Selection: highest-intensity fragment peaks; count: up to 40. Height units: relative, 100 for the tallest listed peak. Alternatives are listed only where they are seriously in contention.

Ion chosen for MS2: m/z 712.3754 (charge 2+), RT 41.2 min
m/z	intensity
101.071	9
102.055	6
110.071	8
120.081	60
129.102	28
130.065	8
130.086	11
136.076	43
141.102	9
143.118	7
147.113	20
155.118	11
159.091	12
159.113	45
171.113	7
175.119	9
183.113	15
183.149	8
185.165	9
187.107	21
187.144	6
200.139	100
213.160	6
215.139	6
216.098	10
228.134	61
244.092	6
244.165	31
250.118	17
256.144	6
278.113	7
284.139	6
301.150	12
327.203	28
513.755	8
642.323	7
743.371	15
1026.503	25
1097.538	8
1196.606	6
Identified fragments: 147.11 is y1 +K, 642.32 is y6, 743.37 is y7 +T, 1026.50 is y9 +PW, 513.76 is y9^2, 1097.54 is y10 +A, 1196.61 is y11 +V, 228.13 is b2 +NI, 327.20 is b3 +V, 129.10 is y1-18, 130.09 is y1-17, 200.14 is a2, 143.12 is int. VA-28, 171.11 is int. VA, 185.17 is int. IV-28, 213.16 is int. IV, 216.10 is int. TGG, 256.14 is int. PW-28, 284.14 is int. PW, 120.08 is F immonium, 159.09 is W immonium
First choice: NIVAPWTGGFSFK
Confidence: 0.99
Not ruled out: n/a
PTMs: none
Matched intensity: 61%
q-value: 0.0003
Measured neutral mass: 1422.736 Da
Order taken from the database: N1-I2, P5-W6, G8-F12

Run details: Enzyme used for proteolysis: trypsin. Fragmentation was carried out by HCD, with Q Exactive as the instrument.